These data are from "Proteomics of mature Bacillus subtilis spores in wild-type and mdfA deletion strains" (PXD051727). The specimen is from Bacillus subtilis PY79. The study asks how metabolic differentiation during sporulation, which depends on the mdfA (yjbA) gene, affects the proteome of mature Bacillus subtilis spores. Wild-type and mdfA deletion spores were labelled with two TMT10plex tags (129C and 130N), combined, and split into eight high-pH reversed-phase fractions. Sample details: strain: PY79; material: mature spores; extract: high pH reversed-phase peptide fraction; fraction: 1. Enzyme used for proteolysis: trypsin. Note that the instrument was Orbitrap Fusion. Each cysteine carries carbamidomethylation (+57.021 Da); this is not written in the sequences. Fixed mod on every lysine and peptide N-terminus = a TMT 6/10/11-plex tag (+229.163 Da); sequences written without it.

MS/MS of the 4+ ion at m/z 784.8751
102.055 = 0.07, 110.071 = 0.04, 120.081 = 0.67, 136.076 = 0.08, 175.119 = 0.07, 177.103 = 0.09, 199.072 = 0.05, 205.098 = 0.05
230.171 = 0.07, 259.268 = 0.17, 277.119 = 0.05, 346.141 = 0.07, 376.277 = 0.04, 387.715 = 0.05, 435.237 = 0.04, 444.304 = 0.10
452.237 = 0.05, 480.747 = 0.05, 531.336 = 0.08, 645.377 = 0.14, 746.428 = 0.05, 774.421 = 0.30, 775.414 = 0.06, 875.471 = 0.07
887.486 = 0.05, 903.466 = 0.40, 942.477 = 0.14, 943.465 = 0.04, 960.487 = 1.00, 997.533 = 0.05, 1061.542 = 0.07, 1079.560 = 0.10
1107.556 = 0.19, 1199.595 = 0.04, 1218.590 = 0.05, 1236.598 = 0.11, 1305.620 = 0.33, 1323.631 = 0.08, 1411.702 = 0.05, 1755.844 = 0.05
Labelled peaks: 175.12 = y(1) +R; 887.49 = y(7); 1218.59 = y(10) +DTD; 1061.54 = b(7); 435.24 = y(7)-18^2; 997.53 = b(7)-64; 102.06 = imm(E); 110.07 = imm(H); 120.08 = imm(F); 136.08 = imm(Y); 230.17 = intact tag
Call: M(+15.99)LFDTHAHLN(+0.98)AEQYDTDLEEVIER isolated at M+1
Reliability: long shot, 30%
Next best: M(+15.99)LFDTHAHLNAEQ(+0.98)YDTDLEEVIER isolated at M+1 - long shot, 5%